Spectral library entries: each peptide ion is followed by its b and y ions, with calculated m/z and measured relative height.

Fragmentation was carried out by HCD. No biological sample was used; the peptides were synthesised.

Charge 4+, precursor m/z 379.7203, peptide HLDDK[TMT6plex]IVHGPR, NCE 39
175.119 659 y(1)
233.630 330 y(4)²⁺
251.150 579 b(2)
272.172 180 y(2)
329.193 959 y(3)
366.177 100 b(3)
419.735 909 b(5)²⁺
466.252 999 y(4)
476.277 250 b(6)²⁺
481.204 270 b(4)
518.335 30 y(7)²⁺
525.811 40 b(7)²⁺
565.320 250 y(5)
633.362 50 y(9)²⁺
678.405 30 y(6)

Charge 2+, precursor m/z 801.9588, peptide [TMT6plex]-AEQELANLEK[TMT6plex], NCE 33
301.207 450 b(1)
376.276 999 y(1)
430.250 599 b(2)
505.318 450 y(2)
558.308 350 b(3)
618.402 350 y(3)
687.351 899 b(4)
732.445 599 y(4)
800.435 749 b(5)
803.482 749 y(5)
871.472 549 b(6)
916.567 549 y(6)
985.515 450 b(7)
1045.609 250 y(7)
1098.599 300 b(8)
1173.668 300 y(8)
1227.642 450 b(9)
1302.710 300 y(9)

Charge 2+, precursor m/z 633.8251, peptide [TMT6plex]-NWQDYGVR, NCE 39
175.119 739 y(1)
274.187 40 y(2)
331.209 110 y(3)
344.213 549 b(1)
494.272 999 y(4)
530.292 210 b(2)
609.299 60 y(5)
658.351 130 b(3)
737.358 60 y(6)
773.378 649 b(4)
923.437 60 y(7)
936.441 60 b(5)
993.463 100 b(6)

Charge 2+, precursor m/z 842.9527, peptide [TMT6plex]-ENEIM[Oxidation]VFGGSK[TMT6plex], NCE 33
359.213 461 b(1)
376.276 307 y(1)
463.308 154 y(2)
473.256 230 b(2)
520.329 230 y(3)
577.351 692 y(4)
602.298 999 b(3)
715.382 692 b(4)
724.419 768 y(5)
823.488 384 y(6)
862.418 307 b(5)
961.486 154 b(6)
970.523 77 y(7)

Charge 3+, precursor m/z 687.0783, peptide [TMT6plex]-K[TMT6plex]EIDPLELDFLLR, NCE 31
175.119 50 y(1)
358.739 60 b(2)²⁺
401.287 20 y(3)
415.281 40 b(3)²⁺
472.794 999 b(4)²⁺
521.321 10 b(5)²⁺
548.355 90 y(4)
558.327 10 y(9)²⁺
577.863 40 b(6)²⁺
642.384 60 b(7)²⁺
663.382 20 y(5)
698.926 10 b(8)²⁺
756.440 140 b(9)²⁺
776.466 30 y(6)
829.974 40 b(10)²⁺
886.516 20 b(11)²⁺
905.509 20 y(7)
943.058 10 b(12)²⁺
944.582 20 b(4)
1115.646 330 y(9)
1230.673 20 y(10)

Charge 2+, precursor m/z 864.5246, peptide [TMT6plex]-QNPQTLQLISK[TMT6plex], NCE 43
358.229 999 b(1)
376.276 320 y(1)
463.308 549 y(2)
472.272 899 b(2)
569.324 90 b(3)
576.392 250 y(3)
689.476 180 y(4)
697.383 210 b(4)
798.431 140 b(5)
817.534 90 y(5)
911.515 90 b(6)
930.619 40 y(6)
1031.666 40 y(7)
1039.573 100 b(7)

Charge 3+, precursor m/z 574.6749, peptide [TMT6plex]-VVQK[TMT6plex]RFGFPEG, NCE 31
205.082 50 y(2)
302.135 999 y(3)
329.239 210 b(1)
428.307 70 b(2)
449.203 50 y(4)
457.315 90 b(4)²⁺
535.366 80 b(5)²⁺
583.830 40 y(8)²⁺
637.411 60 b(7)²⁺
697.393 200 y(10)²⁺
710.945 120 b(8)²⁺

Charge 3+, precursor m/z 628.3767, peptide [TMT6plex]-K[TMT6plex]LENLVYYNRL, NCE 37
132.102 20 y(1)
288.203 80 y(2)
294.218 260 b(1)²⁺
350.760 130 b(2)²⁺
402.246 40 y(3)
415.281 539 b(3)²⁺
472.302 899 b(4)²⁺
528.845 999 b(5)²⁺
565.309 130 y(4)
578.379 899 b(6)²⁺
587.428 60 b(1)
659.910 360 b(7)²⁺
728.373 360 y(5)
741.442 50 b(8)²⁺
798.464 100 b(9)²⁺
827.441 290 y(6)
940.525 100 y(7)
943.598 80 b(4)
1054.568 120 y(8)
1056.682 30 b(5)
1155.750 30 b(6)
1183.611 100 y(9)
1296.695 60 y(10)

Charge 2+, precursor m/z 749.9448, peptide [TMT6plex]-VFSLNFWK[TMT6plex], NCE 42
329.239 999 b(1)
376.276 799 y(1)
476.307 470 b(2)
562.355 579 y(2)
563.339 679 b(3)
676.423 240 b(4)
709.423 270 y(3)
790.466 500 b(5)
823.466 210 y(4)
936.550 80 y(5)
937.534 200 b(6)
1023.582 110 y(6)
1123.614 20 b(7)
1170.651 150 y(7)

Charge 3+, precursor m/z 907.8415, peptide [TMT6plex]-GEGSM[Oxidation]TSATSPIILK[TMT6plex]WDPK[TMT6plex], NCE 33
287.192 30 b(1)
376.276 100 y(1)
416.234 60 b(2)
473.328 999 y(2)
560.288 50 b(4)
566.350 20 y(5)²⁺
588.355 40 y(3)
622.892 30 y(6)²⁺
679.434 30 y(7)²⁺
707.323 20 b(5)
774.435 70 y(4)
784.502 50 y(9)²⁺
808.371 10 b(6)
828.018 20 y(10)²⁺
895.403 10 b(7)
957.577 40 y(13)²⁺
966.440 20 b(8)
974.545 20 b(15)²⁺
1008.101 10 y(14)²⁺
1067.488 10 b(9)
1125.098 50 b(17)²⁺
1131.693 40 y(5)
1154.520 30 b(10)
1244.777 40 y(6)
1357.861 20 y(7)
1655.030 10 y(10)